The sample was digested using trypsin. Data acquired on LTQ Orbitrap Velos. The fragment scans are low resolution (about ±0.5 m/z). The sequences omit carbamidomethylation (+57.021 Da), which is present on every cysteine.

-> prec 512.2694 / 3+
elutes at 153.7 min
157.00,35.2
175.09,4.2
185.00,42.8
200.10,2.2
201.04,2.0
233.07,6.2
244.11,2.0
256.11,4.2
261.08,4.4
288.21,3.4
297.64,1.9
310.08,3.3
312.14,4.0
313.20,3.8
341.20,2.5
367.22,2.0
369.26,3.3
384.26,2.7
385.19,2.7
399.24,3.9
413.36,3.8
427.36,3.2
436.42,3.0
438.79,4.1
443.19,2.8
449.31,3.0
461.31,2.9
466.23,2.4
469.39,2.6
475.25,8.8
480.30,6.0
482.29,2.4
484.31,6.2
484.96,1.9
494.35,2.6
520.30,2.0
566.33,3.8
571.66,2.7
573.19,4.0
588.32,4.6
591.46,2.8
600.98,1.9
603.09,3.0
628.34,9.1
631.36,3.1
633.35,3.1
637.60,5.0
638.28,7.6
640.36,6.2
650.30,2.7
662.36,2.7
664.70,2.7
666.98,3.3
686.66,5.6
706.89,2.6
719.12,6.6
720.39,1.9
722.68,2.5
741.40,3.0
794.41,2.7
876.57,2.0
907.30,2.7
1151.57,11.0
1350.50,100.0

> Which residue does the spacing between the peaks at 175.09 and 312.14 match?
A difference of 137.05 is observed; it matches histidine (H), residue mass 137.06.

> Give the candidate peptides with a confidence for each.
AIAQLMSTMLYHR (prob. 0.99)

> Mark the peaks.
157.00 (y1-H2O or a2) | 175.09 (y1) | 185.00 (b2) | 256.11 (b3) | 312.14 (y2) | 384.26 (b4) | 475.25 (y3) | 480.30 (b5-NH3) | 588.32 (y4) | 628.34 (b6) | 640.36 (y10^2) | 1151.57 (y9) | 1350.50 (y11)

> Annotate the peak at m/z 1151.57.
m/z 1151.57 is identified as y9, representing the last 9 residues (LMSTMLYHR), charge 1+.

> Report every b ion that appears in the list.
b2, b3, b4 and b6.

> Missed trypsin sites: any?
There are none.